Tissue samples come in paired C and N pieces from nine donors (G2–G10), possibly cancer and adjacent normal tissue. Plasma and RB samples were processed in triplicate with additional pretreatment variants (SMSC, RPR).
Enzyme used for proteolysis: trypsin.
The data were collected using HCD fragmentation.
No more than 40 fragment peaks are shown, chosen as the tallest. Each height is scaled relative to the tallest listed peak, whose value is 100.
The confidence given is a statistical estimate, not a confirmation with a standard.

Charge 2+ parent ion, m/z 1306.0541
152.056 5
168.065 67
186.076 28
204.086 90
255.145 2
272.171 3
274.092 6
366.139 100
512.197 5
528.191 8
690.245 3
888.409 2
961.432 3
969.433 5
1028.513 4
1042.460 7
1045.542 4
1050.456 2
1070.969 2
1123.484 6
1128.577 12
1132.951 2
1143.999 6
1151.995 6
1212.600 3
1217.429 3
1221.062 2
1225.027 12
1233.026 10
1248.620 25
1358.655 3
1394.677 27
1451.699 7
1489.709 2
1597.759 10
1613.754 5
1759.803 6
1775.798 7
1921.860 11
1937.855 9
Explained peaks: none
Call: not identified